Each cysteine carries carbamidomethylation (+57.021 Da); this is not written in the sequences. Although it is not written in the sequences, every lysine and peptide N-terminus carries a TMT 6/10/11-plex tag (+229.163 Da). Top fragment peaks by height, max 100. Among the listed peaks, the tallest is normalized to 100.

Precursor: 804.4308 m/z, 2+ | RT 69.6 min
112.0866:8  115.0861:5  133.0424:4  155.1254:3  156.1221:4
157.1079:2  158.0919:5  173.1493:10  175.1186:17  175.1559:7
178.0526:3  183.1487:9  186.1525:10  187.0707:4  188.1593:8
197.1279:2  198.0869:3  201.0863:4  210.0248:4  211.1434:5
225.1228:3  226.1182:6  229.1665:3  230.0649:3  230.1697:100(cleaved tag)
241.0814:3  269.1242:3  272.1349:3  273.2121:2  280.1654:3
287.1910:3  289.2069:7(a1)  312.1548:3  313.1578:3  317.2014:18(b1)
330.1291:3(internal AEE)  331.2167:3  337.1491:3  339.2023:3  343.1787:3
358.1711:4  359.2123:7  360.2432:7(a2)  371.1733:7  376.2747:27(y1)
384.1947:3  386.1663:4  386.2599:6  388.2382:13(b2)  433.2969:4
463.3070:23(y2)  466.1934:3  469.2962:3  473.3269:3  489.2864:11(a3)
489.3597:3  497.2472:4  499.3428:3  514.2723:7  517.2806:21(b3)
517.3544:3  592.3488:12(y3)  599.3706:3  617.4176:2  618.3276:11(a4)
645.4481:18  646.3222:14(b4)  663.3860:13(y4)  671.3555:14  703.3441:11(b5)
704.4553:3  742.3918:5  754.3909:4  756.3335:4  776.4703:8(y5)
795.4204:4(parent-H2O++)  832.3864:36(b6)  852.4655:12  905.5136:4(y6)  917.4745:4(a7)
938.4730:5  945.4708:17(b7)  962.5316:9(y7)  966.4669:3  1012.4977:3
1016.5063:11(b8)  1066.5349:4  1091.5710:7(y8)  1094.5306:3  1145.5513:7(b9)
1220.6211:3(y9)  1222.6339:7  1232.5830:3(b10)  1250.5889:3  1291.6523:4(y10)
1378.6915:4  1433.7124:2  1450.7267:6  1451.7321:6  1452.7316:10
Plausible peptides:
1. SAEEGELAESK	confident
Precursor mass error: +0.9 ppm
Cleavages seen: 10 of 10
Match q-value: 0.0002
Observed mass: 1606.847 Da

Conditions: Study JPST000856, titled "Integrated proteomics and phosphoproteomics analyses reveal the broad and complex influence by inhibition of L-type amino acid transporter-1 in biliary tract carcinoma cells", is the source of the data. Taxon: Homo sapiens. Recorded for this sample: strain: KKU-055; material: biliary tract cancer cells; extract: whole proteome. Protease: trypsin. Which instrument? Q Exactive.